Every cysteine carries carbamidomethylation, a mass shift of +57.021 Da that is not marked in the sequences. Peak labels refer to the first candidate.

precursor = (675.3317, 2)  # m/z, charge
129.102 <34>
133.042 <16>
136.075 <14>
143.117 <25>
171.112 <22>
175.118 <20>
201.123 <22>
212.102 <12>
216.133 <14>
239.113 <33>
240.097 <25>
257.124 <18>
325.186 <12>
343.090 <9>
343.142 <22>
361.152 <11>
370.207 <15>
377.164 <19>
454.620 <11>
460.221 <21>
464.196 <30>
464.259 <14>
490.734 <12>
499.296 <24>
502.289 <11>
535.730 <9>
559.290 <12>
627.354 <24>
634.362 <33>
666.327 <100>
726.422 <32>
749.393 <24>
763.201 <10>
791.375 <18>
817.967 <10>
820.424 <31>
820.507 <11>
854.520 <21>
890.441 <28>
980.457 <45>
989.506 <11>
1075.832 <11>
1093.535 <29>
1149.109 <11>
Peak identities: y1+ +R 175.118 | y4+ +AFA 464.259 | y6+ +AV 634.362 | y7+ +D 749.393 | y8+ +A 820.424 | y9+ +C 980.457 | y9++ 490.734 | y10+ +I 1093.535 | b2+ +QQ 257.124 | b3+ +I 370.207 | b2-H2O+ 239.113 | b2-NH3+ 240.097 | parent-H2O++ 666.327 | int. AV-CO 143.117 | int. AV 171.112 | C(cam) immonium 133.042
Ranking:
1. QQICADAVAFAR 0.90
Formula: C57H92N18O18S
Precursor mass error: -5.1 ppm
Explained intensity: 49%
Bonds covered: 7 of 11
Source protein: Pyruvate carboxylase (pca, I7G857)
Location: 253-264
Organism: Mycolicibacterium smegmatis
Precursor neutral mass: 1348.649 Da

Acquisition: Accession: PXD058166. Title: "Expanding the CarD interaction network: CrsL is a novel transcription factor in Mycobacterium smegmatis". The sample is from Mycolicibacterium smegmatis. Sample details: material: cells; genotype: ApeB-FLAG; treatment: anhydrotetracycline induction; dose: 10 ng/mL anhydrotetracycline; time: stationary phase (24 h); medium: Middlebrook 7H9 with 0.2% glycerol and 0.05% Tween 80; extract: anti-FLAG immunoprecipitation eluate. The sample was digested using trypsin. Fragment spectra were generated by HCD and measured on Orbitrap Fusion Lumos.